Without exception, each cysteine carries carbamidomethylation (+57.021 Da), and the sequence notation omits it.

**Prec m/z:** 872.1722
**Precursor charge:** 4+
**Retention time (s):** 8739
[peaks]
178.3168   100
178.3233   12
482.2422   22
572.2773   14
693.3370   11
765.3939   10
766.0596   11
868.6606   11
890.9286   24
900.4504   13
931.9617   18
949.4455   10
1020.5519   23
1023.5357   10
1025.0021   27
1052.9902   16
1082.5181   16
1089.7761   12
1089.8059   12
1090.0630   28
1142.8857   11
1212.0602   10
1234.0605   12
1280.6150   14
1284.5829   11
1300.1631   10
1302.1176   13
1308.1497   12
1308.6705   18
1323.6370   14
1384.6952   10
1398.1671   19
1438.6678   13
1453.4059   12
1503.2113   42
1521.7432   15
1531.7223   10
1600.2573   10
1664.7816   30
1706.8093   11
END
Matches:
  FIM[Oxidation]GNPLLTDTFHADRWDYLYSLQPGGGER [0.65]
  FIM[Oxidation]GNPLLTDTFHADRWDYLYSIQPGGGER [0.25]
The I/L forms fit the peaks equally well.
Precursor neutral mass: 3484.660 Da
Fragment ions for the leading candidate:
482.2422,c4
572.2773,y6
693.3370,c6
890.9286,z15^2
900.4504,y9
931.9617,c16^2
1020.5519,c9
1025.0021,c17^2
1082.5181,c18^2
1234.0605,z21^2
1284.5829,z22^2
1302.1176,c21^2
1323.6370,z12
1438.6678,z13
1503.2113,z26^2
1531.7223,z27^2
1600.2573,c28^2
1664.7816,c29^2
1706.8093,c15

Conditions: Conditions of this sample: organism: Homo sapiens; method: Orbitrap Fusion Lumos, trypsin digest, EThcD. Protease used: trypsin. Fragmentation type: EThcD.